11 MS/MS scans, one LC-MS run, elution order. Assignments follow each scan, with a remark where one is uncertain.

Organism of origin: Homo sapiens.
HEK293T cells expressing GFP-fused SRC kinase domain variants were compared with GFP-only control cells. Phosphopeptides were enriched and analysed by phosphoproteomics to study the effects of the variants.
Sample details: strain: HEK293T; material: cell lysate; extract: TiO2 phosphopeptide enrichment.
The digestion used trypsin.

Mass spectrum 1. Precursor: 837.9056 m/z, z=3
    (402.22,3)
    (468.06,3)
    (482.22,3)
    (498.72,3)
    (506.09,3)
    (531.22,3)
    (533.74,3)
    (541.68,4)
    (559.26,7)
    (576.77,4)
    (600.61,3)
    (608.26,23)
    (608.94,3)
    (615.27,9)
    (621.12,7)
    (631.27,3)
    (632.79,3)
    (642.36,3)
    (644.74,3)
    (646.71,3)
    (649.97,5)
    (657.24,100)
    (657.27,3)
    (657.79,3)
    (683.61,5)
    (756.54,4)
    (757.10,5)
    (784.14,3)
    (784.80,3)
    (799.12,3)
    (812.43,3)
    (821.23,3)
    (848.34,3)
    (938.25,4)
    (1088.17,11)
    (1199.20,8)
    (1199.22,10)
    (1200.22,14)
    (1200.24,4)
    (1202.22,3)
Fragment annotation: no ion series assigned
Likeliest peptide: unassigned

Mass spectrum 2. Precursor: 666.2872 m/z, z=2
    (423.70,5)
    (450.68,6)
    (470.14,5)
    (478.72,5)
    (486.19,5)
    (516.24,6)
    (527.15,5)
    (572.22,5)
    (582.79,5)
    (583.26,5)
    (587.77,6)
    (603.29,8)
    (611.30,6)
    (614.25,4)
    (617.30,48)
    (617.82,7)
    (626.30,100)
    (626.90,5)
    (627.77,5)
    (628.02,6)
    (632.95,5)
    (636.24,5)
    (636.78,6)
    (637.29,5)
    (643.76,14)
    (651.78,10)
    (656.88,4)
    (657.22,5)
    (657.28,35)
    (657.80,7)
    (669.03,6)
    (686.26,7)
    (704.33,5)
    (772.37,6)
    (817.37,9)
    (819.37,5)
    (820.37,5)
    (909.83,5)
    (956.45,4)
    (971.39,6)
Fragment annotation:
y11++: 582.79
b6: 686.26
y8-NH3: 817.37
prec-H3PO4++: 617.30
prec-H2O++: 657.28
Likeliest peptide: S[Phospho]SSRSTEASPSR
Estimated confidence: 15%
Lower-ranked matches: SSSRSTEAS[Phospho]PSR (5%); SSS[Phospho]RSTEASPSR (5%)
These differ only in where the modification sits.

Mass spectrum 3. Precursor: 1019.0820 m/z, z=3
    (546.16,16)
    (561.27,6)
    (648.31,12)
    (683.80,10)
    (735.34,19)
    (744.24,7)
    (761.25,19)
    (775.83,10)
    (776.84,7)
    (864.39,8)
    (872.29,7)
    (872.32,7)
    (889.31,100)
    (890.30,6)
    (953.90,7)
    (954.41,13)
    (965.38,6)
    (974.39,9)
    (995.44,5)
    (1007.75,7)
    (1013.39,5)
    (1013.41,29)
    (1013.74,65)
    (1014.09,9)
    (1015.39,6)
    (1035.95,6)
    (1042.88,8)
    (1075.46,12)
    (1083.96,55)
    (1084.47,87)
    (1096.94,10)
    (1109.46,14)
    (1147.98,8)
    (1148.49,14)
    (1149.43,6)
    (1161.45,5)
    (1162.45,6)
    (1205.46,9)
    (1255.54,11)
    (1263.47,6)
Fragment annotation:
y6: 561.27
y7 +S: 648.31
y8 +S: 735.34
y9 +E: 864.39
y10 +M: 995.44
y11 +N: 1109.46
y15++: 775.83
y18++ +NNQ: 953.90
y20++ +PY: 1083.96
y21++ +Q: 1147.98
y23++ +SQ: 1255.54
b4: 546.16
b6 +SQ: 761.25
b7 +Q: 889.31
b9 +PY: 1149.43
b10 +N: 1263.47
y20-NH3++: 1075.46
b7-NH3: 872.29
prec-NH3+++: 1013.41
y18++ 13C: 954.41
prec-NH3+++ 13C: 1013.74
y20++ 13C: 1084.47
y21++ 13C: 1148.49
Likeliest peptide: QSSY[Phospho]SQQPYNNQGQQQNMESSGSQGGR
Estimated confidence: 90%

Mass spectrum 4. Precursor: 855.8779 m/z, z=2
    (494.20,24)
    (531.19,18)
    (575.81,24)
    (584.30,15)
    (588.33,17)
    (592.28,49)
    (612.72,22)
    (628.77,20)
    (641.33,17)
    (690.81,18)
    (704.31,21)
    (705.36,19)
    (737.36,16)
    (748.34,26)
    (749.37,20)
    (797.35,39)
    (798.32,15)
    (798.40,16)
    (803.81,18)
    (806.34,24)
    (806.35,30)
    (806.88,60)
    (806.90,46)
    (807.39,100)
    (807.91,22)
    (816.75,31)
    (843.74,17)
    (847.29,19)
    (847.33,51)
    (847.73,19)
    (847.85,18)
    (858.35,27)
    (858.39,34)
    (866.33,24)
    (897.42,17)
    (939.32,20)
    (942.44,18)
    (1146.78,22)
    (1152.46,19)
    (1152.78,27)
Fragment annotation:
y4: 588.33
b7: 866.33
y12-H3PO4++: 749.37
prec-H3PO4++: 806.88
prec-H3PO4++ 13C: 807.39
Likeliest peptide: DLLDNQS[Phospho]QEEQRR
Estimated confidence: 70%

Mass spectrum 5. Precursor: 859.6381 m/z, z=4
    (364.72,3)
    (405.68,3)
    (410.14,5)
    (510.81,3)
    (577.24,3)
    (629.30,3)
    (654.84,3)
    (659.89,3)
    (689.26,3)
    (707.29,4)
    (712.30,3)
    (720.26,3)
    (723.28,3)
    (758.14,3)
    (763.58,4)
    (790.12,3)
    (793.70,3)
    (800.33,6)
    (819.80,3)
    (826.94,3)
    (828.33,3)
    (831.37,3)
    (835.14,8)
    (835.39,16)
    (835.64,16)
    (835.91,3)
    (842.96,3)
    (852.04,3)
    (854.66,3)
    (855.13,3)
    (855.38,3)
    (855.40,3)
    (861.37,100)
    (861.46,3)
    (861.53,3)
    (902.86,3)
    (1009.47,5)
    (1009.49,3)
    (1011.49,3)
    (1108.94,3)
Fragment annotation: no ion series assigned
Likeliest peptide: unknown

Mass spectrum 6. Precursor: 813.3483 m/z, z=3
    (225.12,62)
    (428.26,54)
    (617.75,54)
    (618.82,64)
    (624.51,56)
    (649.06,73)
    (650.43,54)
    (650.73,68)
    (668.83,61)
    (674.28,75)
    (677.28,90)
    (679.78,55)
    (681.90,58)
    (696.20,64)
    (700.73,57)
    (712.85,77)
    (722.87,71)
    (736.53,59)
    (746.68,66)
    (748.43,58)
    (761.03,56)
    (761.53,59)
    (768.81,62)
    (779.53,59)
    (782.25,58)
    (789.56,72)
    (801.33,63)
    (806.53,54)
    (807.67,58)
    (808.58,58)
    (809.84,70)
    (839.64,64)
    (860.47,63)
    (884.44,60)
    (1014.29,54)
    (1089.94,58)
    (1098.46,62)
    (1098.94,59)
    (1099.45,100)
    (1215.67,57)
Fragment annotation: no ion series assigned
Likeliest peptide: not identified

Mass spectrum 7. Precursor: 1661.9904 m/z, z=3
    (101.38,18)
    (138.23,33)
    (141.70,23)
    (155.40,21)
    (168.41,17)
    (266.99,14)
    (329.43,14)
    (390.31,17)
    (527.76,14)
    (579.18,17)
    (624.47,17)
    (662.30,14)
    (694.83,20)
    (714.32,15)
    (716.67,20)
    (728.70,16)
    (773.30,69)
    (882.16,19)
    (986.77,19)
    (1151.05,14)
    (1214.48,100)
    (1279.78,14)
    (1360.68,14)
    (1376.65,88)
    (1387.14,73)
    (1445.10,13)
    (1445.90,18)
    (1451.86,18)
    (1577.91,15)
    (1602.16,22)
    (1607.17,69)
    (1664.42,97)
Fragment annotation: no ion series assigned
Likeliest peptide: unassigned

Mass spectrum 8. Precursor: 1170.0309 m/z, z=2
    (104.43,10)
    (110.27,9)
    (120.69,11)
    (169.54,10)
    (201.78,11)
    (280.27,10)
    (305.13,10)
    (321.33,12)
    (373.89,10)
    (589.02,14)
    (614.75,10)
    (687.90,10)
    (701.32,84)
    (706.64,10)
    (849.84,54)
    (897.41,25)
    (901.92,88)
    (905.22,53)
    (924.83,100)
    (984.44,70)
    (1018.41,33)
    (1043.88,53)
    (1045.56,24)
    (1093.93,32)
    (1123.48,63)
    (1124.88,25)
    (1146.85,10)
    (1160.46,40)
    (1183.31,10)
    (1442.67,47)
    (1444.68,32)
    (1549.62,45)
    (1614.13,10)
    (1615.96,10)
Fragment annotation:
y9: 897.41
y10 +S: 984.44
b12: 1442.67
Likeliest peptide: IHDLREQMMNSSM[Oxidation]SSGSGSLR
Estimated confidence: 50%
Lower-ranked matches: IHDLREQMM[Oxidation]NSSMSSGSGSLR (5%)
These differ only in where the modification sits.

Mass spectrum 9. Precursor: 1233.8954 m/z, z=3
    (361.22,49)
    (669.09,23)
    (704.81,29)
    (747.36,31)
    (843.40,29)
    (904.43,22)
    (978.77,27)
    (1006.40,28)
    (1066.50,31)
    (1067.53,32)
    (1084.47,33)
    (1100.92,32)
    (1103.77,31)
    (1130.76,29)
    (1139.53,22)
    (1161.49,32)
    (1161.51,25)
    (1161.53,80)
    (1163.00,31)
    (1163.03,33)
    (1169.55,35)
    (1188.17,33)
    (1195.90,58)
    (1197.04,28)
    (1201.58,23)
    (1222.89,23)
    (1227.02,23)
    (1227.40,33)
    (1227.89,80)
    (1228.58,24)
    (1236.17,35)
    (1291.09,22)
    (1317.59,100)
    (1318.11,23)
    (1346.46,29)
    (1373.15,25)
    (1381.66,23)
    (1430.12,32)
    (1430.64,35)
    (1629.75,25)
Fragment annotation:
y3 +VSR: 361.22
y7: 747.36
y20++: 1084.47
y22++ +PG: 1161.51
y25++ +PSQ: 1317.59
y27++ +PQ: 1430.12
b10: 1066.50
b16: 1629.75
y8-H2O: 843.40
prec-H2O+++: 1227.89
Likeliest peptide: IEEAPEATPQPSQPGPSSPISLS[Phospho]AEEENAEGEVSR
Estimated confidence: 35%
Lower-ranked matches: IEEAPEATPQPSQPGPSSPIS[Phospho]LSAEEENAEGEVSR (10%); IEEAPEATPQPSQPGPSS[Phospho]PISLSAEEENAEGEVSR (10%)
These differ only in where the modification sits.

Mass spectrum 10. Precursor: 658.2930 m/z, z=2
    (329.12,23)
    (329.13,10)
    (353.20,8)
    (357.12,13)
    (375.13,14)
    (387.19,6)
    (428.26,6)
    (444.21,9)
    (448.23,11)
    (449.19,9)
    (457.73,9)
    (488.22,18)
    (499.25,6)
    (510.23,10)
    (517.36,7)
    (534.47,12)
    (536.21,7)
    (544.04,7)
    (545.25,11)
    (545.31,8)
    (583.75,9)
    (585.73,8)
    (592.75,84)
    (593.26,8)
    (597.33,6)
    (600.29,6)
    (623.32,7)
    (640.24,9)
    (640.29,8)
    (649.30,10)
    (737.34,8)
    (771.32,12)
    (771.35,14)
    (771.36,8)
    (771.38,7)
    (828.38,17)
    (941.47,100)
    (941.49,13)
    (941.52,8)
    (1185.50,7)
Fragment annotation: no ion series assigned
Likeliest peptide: not identified

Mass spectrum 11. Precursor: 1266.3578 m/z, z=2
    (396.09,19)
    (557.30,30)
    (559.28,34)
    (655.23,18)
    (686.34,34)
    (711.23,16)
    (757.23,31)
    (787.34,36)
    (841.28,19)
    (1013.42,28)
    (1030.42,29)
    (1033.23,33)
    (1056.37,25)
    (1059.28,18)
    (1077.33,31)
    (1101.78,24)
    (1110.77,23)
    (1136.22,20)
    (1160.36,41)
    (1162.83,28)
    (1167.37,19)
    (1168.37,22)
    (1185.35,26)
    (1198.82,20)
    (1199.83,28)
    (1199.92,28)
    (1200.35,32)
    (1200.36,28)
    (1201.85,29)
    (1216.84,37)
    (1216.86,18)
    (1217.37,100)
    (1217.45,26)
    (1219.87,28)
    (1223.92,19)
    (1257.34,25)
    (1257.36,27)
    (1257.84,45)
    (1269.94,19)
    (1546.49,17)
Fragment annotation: no ion series assigned
Likeliest peptide: no confident match